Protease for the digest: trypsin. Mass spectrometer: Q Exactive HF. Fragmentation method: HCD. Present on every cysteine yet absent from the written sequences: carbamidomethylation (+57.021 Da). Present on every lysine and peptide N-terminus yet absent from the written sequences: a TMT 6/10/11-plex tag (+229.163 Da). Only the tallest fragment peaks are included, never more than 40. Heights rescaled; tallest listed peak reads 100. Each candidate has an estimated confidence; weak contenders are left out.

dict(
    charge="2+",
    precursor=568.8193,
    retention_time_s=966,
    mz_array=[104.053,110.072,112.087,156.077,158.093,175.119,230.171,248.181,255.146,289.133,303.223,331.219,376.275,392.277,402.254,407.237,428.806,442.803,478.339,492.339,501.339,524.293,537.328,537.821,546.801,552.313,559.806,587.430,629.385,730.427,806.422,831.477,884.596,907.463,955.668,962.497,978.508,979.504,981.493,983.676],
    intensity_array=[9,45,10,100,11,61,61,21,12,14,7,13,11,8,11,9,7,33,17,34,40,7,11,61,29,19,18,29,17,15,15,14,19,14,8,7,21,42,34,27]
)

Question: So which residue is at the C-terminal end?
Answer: Arginine (R)

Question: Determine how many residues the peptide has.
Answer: Number of residues: 8.

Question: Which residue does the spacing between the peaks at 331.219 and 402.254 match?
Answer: The gap comes to 71.035. The residue that fits is alanine (A), residue mass 71.037.

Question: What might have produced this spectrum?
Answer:
1. TAVQTTMR	0.99

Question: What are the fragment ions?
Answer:
175.119: y1
806.422: y7
331.219: b1
402.254: b2
629.385: b4
730.427: b5
831.477: b6
158.093: y1-NH3
289.133: y2-NH3
303.223: a1
104.053: imm. M
112.087: imm. R-NH3
230.171: tag ion

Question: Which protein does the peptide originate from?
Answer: Ubiquitin-associated domain-containing protein 1 (Ubac1, Q5XIR9), residues 139 to 146.

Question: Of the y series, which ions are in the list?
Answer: y1 and y7.

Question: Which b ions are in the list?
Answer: b1, b2, b4, b5 and b6.